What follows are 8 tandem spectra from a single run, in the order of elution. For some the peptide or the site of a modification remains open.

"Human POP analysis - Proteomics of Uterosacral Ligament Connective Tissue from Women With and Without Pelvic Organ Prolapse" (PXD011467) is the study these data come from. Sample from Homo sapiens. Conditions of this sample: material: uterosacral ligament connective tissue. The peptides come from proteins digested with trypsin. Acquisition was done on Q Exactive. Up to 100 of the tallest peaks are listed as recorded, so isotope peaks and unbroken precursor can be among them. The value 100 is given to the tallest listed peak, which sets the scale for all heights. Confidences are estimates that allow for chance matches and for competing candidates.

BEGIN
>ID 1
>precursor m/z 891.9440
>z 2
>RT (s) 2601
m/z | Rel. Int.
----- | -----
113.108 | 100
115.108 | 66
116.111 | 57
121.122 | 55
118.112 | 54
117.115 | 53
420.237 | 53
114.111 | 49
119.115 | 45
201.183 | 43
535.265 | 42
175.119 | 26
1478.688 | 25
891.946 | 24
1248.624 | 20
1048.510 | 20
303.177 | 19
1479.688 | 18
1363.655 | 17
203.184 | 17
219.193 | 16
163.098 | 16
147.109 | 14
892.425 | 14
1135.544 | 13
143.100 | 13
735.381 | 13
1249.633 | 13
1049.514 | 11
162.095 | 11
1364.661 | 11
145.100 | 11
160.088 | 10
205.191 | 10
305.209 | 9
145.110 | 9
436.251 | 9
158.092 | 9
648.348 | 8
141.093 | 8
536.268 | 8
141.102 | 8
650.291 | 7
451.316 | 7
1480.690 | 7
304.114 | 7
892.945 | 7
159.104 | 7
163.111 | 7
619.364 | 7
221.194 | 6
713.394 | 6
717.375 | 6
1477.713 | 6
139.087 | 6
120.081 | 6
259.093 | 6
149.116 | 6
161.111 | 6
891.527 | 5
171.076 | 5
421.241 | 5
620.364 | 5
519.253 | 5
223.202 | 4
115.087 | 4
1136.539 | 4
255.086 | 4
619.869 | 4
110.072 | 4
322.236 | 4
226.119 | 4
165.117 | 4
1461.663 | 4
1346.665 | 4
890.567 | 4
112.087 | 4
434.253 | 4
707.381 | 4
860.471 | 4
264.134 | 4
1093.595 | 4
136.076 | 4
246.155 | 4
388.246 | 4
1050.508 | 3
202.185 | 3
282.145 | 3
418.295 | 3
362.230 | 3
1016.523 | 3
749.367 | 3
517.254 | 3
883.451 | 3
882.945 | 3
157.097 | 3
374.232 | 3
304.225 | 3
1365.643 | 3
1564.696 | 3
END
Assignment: (+304.21)-N(+0.98)DLSPTTVMSEGAR, near certain
Monoisotopic mass: 1781.8772 Da; Precursor mass error: -2.1 ppm; Explained intensity: 64%; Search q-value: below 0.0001; Observed mass: 1781.873 Da
Assignments:
Imm-R-NH3	112.087
tag reporter	113.108
tag reporter	114.111
tag reporter	115.108
tag reporter	116.111
tag reporter	117.115
tag reporter	118.112
tag reporter	119.115
tag reporter	121.122
y1-NH3	158.092
y1	175.119
y2	246.155
y3	303.177
b1	420.237
b1 isotope	421.241
b2-H2O	517.254
y5	519.253
b2	535.265
b2 isotope	536.268
b3	648.348
y6	650.291
b4-H2O	717.375
b4	735.381
y7	749.367
precursor-H2O²⁺	882.945
precursor-H2O²⁺ isotope	883.451
precursor²⁺	891.946
b7-H2O	1016.523
y10	1048.510
y10 isotope	1049.514
y10 2nd isotope	1050.508
y11	1135.544
y11 isotope	1136.539
y12	1248.624
y12 isotope	1249.633
y13	1363.655
y13 isotope	1364.661

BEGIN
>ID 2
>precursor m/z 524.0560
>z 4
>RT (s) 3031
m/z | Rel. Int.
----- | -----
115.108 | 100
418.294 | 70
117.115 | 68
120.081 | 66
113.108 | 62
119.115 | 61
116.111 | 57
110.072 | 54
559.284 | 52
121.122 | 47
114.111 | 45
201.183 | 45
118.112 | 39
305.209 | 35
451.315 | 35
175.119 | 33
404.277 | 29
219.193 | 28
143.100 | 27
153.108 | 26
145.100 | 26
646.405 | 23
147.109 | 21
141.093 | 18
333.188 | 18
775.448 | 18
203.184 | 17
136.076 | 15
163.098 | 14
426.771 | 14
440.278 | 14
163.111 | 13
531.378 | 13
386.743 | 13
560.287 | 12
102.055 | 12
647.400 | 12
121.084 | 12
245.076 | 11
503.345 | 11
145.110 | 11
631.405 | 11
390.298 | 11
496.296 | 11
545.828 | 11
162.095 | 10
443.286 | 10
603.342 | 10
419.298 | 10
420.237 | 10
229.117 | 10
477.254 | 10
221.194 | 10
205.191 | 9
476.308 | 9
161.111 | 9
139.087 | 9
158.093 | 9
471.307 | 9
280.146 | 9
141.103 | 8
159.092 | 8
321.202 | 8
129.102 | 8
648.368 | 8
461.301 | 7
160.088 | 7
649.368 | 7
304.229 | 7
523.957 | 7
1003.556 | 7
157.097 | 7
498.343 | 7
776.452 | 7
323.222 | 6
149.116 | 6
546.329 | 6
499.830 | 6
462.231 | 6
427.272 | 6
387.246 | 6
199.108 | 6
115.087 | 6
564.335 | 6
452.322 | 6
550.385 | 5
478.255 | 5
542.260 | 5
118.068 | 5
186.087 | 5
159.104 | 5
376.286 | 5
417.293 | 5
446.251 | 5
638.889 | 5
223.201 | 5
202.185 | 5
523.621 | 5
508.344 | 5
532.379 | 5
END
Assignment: (+304.21)-IIDELN(+0.98)VK(+304.21)PEGTR, near certain
Monoisotopic mass: 2092.1989 Da; Precursor mass error: -1.9 ppm; Explained intensity: 49%; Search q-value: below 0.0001; Observed mass: 2092.195 Da
Assignments:
Imm-E	102.055
tag reporter	113.108
tag reporter	114.111
tag reporter	115.108
tag reporter	116.111
tag reporter	117.115
tag reporter	118.112
tag reporter	119.115
tag reporter	121.122
y1-NH3	158.093
y1	175.119
y5²⁺	280.146
y3	333.188
a1	390.298
b1	418.294
b1 isotope	419.298
y4	462.231
y6²⁺	496.296
b2	531.378
b2 isotope	532.379
y5-NH3	542.260
y7²⁺	545.828
y7²⁺ isotope	546.329
y5	559.284
y5 isotope	560.287
y8²⁺	603.342
b3	646.405
internal-N(+0.98)VK(+304.21)	647.400
b4	775.448
b4 isotope	776.452
b6	1003.556

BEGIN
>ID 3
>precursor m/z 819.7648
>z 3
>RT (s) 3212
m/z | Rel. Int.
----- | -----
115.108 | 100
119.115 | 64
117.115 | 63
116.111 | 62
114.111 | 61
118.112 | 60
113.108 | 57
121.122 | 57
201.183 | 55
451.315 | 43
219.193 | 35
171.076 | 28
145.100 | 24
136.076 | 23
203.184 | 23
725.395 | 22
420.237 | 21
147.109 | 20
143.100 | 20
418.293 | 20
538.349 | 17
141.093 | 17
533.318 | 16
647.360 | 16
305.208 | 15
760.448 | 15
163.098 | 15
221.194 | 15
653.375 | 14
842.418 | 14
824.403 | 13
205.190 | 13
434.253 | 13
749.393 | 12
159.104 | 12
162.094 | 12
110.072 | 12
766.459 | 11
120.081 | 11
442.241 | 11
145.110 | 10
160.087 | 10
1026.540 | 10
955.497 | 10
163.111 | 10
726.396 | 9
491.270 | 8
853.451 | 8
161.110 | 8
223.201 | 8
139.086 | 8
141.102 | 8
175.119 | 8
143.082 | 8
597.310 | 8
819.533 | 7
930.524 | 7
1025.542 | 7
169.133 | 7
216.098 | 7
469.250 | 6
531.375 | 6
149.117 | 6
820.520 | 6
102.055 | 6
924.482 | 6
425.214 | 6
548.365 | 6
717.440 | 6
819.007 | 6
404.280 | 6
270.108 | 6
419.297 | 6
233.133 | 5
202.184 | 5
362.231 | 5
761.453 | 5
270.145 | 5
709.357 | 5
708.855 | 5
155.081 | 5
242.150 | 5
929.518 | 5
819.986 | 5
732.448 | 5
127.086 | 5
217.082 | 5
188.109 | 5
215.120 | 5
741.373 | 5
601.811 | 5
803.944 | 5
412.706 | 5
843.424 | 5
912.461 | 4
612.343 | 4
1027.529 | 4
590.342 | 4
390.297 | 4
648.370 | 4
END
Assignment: (+304.21)-EYSGTIASEANTYLN(+0.98)SK(+304.21), very likely
Monoisotopic mass: 2456.2532 Da; Precursor mass error: +7.9 ppm; Explained intensity: 48%; Observed mass: 2456.273 Da
Assignments:
Imm-E	102.055
tag reporter	113.108
tag reporter	114.111
tag reporter	115.108
tag reporter	116.111
tag reporter	117.115
tag reporter	118.112
tag reporter	119.115
tag reporter	121.122
Imm-Y	136.076
b1	434.253
y1	451.315
y2	538.349
b2	597.310
y3	653.375
b4	741.373
y4	766.459
b5-H2O	824.403
b5	842.418
b5 isotope	843.424
y5	929.518
b6	955.497
b7	1026.540

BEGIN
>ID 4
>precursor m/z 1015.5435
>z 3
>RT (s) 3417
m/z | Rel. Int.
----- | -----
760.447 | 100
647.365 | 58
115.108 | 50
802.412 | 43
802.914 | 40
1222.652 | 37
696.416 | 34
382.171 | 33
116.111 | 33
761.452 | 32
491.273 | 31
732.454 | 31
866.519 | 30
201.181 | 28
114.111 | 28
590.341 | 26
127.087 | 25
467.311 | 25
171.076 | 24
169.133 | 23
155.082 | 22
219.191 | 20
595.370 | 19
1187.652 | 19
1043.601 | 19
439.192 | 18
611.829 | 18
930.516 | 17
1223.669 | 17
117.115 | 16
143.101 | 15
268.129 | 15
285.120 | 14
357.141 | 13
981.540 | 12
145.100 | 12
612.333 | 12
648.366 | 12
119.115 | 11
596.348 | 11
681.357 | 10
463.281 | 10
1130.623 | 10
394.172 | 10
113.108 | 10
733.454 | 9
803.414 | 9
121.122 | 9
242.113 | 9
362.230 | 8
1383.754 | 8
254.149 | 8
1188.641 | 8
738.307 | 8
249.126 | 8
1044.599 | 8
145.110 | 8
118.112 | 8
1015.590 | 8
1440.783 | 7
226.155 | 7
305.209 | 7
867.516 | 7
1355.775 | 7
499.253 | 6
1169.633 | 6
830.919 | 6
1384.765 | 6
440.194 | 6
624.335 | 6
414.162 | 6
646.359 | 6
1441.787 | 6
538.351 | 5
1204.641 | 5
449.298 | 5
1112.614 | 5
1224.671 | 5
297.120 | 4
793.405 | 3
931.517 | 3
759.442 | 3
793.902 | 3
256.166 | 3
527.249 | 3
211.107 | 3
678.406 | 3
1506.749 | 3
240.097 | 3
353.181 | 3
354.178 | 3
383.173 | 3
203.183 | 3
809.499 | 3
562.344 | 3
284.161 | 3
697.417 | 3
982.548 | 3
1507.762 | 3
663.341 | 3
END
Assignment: (+304.21)-GEVGAPGSK(+304.21)GEAGPTGPMGAMGPLGPR at M+1, long shot
Observed mass: 3043.609 Da (M+1 peak)
Assignments:
tag reporter	113.108
tag reporter	114.111
tag reporter	115.108
tag reporter	116.111
tag reporter	117.115
tag reporter	118.112
tag reporter	119.115
tag reporter	121.122
intact tag	305.209
b1	362.230
a2	463.281
b2	491.273
a3	562.344
b3	590.341
y6	596.348
b4	647.365
b4 isotope	648.366

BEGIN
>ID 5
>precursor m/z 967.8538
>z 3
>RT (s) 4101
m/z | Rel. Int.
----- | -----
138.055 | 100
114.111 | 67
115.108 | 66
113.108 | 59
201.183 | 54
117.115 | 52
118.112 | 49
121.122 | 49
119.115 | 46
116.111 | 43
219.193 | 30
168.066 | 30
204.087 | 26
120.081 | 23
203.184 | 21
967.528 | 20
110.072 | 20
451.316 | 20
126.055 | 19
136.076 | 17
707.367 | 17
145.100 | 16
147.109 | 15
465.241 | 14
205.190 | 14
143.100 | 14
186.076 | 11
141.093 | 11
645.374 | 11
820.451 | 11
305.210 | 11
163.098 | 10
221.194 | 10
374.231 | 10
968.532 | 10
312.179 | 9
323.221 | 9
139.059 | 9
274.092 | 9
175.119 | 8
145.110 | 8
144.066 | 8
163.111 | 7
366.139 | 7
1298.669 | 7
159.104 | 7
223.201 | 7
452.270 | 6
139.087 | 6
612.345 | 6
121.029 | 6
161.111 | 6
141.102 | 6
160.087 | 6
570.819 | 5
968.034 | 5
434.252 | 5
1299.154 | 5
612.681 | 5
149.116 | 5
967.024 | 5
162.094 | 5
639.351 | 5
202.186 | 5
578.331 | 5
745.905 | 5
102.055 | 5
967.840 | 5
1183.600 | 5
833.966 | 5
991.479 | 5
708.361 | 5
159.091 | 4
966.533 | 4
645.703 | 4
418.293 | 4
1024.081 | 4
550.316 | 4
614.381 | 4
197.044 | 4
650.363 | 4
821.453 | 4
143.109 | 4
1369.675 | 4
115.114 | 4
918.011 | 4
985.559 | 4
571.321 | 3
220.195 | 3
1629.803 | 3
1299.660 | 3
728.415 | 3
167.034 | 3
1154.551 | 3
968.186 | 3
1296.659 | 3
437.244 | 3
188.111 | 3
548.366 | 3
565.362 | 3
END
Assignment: (+304.21)-C(+57.02)LELFSELAEDK(+304.21)ENYK(+304.21) at M+1, very likely
Monoisotopic mass: 2899.5405 Da; Explained intensity: 43%; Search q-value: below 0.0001; Observed mass: 2900.540 Da (M+1 peak)
Assignments:
Imm-E	102.055
tag reporter	113.108
tag reporter	114.111
tag reporter	115.108
tag reporter	115.114
tag reporter	116.111
tag reporter	117.115
tag reporter	118.112
tag reporter	119.115
tag reporter	121.122
Imm-Y	136.076
intact tag	305.210
a1	437.244
y1	451.316
b1	465.241
b2	578.331
y2	614.381
y5²⁺	645.374
b3	707.367
y3	728.415
b4	820.451
b4 isotope	821.453
b7	1183.600
b8	1296.659

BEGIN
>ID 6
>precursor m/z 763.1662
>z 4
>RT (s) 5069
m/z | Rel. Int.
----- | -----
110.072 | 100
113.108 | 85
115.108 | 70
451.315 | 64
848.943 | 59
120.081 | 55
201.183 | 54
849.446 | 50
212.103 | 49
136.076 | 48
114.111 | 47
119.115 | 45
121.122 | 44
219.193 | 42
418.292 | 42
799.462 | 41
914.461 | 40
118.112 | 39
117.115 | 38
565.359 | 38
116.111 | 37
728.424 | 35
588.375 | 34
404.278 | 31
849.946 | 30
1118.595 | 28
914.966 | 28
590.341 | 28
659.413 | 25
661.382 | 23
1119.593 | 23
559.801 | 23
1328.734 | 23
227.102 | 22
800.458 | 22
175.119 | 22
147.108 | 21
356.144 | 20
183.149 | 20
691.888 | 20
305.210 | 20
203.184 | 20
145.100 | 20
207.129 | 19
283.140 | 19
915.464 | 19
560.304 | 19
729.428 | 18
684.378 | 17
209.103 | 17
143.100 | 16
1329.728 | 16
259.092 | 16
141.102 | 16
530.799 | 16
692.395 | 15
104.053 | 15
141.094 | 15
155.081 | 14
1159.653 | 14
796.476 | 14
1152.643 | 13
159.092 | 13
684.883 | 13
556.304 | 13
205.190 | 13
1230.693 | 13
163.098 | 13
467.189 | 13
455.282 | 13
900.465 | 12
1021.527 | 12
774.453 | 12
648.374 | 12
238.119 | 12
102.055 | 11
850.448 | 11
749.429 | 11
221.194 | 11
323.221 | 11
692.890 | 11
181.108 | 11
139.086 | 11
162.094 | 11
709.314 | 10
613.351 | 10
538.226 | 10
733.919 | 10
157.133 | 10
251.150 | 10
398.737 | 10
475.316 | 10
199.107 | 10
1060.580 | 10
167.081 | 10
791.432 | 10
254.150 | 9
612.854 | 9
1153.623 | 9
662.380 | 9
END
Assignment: (+304.21)-LFYAPAAGGPEELVPIPGNTNYAILR at M+2, near certain
Monoisotopic mass: 3046.6435 Da; Explained intensity: 41%; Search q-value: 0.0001; Observed mass: 3048.636 Da (M+2 peak)
Assignments:
Imm-E	102.055
tag reporter	113.108
tag reporter	114.111
tag reporter	115.108
tag reporter	116.111
tag reporter	117.115
tag reporter	118.112
tag reporter	119.115
tag reporter	121.122
Imm-Y	136.076
y1	175.119
internal-GGP	212.103
internal-AGGP	283.140
intact tag	305.210
internal-PEE	356.144
b1	418.292
y10²⁺	559.801
y10²⁺ isotope	560.304
b2	565.359
b3	728.424
b3 isotope	729.428
y6	749.429
b4	799.462
b4 isotope	800.458
y9	1021.527
y10	1118.595
y10 isotope	1119.593
b9	1152.643
y12	1328.734
y12 isotope	1329.728

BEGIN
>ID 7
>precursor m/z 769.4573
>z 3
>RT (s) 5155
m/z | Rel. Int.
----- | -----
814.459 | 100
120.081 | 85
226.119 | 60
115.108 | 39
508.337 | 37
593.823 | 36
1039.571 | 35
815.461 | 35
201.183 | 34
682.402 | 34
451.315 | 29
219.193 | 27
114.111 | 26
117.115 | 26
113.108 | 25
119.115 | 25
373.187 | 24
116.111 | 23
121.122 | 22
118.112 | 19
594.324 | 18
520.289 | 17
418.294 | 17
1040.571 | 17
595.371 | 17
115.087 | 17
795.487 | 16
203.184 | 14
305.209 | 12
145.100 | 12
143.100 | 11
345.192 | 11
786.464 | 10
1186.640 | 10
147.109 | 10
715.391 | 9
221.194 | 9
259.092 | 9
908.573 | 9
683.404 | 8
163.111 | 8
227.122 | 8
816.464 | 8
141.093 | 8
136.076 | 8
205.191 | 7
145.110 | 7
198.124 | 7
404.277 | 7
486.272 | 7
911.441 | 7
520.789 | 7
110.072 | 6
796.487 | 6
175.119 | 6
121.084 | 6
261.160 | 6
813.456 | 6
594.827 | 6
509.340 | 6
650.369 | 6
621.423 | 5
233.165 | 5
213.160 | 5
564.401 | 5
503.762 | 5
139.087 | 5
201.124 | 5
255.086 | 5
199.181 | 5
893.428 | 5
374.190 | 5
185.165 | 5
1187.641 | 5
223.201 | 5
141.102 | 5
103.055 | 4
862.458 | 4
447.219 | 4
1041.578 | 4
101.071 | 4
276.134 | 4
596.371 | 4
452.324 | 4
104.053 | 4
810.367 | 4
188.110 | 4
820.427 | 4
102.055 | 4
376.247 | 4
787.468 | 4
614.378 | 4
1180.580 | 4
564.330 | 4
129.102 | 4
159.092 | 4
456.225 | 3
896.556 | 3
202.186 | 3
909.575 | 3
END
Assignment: (+304.21)-IEE(-18.01)GVPQFLVLISSGK(+304.21), toss-up; (+304.21)-IE(-18.01)EGVPQFLVLISSGK(+304.21), toss-up
Observed mass: 2305.350 Da
Assignments for the first candidate:
Imm-Q	101.071
Imm-E	102.055
tag reporter	113.108
tag reporter	114.111
tag reporter	115.108
tag reporter	116.111
tag reporter	117.115
tag reporter	118.112
tag reporter	119.115
tag reporter	121.122
intact tag	305.209
internal-PQF	373.187
internal-PQF isotope	374.190
b1	418.294
y1	451.315
internal-PQFL	486.272
y2	508.337
y2 isotope	509.340
y3	595.371
y3 isotope	596.371
y4	682.402
y4 isotope	683.404
b4	715.391
a5	786.464
a5 isotope	787.468
y5	795.487
y5 isotope	796.487
b5	814.459
b5 isotope	815.461
b5 2nd isotope	816.464
y6	908.573
y6 isotope	909.575
b7	1039.571
b7 isotope	1040.571
b7 2nd isotope	1041.578
b8	1186.640
b8 isotope	1187.641

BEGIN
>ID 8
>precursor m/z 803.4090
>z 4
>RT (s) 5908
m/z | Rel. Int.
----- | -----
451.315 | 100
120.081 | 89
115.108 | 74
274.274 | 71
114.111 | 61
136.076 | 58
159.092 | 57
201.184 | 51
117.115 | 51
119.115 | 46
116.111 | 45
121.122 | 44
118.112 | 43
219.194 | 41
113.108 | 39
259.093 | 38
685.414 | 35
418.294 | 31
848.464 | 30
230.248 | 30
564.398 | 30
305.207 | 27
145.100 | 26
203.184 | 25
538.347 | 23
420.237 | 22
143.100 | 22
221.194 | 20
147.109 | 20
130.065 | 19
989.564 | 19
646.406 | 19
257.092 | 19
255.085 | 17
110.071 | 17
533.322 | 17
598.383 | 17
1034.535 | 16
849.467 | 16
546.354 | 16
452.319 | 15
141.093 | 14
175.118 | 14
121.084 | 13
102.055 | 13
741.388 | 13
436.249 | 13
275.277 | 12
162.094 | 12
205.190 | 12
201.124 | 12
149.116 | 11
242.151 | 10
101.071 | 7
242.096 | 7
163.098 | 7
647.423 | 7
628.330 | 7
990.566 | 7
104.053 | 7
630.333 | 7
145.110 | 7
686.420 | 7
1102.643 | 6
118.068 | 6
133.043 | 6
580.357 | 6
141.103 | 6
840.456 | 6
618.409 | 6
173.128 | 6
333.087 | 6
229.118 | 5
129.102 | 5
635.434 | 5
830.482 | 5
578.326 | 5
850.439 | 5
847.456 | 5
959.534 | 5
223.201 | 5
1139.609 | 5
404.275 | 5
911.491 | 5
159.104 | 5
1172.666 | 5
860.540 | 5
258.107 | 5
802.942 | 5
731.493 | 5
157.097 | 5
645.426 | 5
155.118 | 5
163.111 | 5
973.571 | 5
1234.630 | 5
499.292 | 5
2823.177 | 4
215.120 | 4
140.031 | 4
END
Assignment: (+304.21)-DLLSDWLDSTLGC(+57.02)DVTDNSIFSK(+304.21) at M+1, very likely
Monoisotopic mass: 3208.6059 Da; Explained intensity: 42%; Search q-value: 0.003; Observed mass: 3209.607 Da (M+1 peak)
Assignments:
tag reporter	113.108
tag reporter	114.111
tag reporter	115.108
tag reporter	116.111
tag reporter	117.115
tag reporter	118.112
tag reporter	119.115
tag reporter	121.122
Imm-C(cam)	133.043
Imm-W	159.092
internal-GC(+57.02)D	333.087
b1	420.237
y1	451.315
y1 isotope	452.319
b2	533.322
y2	538.347
a3	618.409
b3	646.406
y3	685.414
y3 isotope	686.420
b5	848.464
b5 isotope	849.467
b6	1034.535